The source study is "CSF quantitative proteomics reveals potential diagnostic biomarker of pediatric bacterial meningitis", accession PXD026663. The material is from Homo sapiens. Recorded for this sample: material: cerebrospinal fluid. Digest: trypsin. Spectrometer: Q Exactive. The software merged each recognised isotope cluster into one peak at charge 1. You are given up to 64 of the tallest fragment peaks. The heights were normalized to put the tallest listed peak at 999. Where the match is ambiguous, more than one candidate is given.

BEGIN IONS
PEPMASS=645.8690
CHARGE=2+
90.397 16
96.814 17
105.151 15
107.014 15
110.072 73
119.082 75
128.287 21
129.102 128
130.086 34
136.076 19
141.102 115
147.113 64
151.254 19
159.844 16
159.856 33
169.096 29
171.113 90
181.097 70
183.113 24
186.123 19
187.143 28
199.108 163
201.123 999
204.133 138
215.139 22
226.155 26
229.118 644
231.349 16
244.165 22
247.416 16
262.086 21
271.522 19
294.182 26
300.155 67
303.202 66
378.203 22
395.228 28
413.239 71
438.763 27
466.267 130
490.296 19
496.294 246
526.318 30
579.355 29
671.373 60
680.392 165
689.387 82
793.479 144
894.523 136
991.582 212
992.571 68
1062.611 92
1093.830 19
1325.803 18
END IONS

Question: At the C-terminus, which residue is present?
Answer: Residue: lysine (K).

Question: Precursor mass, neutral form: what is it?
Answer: It comes to 1289.723 Da, via (m/z − 1.00728) × 2.

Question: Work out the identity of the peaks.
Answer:
y1: 147.11
y2: 204.13
y3: 303.20
y4: 466.27
y5: 579.36
y6: 680.39
y7: 793.48
y8: 894.52
y9: 991.58
y9(2+): 496.29
y10: 1062.61
b2: 229.12
b3: 300.16
y1-18: 129.10
y1-17: 130.09
y2-18: 186.12
y8-18(2+): 438.76
a2: 201.12
int(AP-28): 141.10
int(AP): 169.10
int(PT-28): 171.11
int(PT-18): 181.10
int(TL-28): 187.14
int(PT): 199.11
int(TL): 215.14
int(TLY): 378.20
int(PTLT): 413.24
int(PTLTLY): 689.39
imm Y: 136.08

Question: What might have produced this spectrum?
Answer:
* DIAPTLTLYVGK (confidence 99%)

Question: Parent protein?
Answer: Haptoglobin (HP, P00738), residues 216 to 227; number of other genes with the same peptide: 1.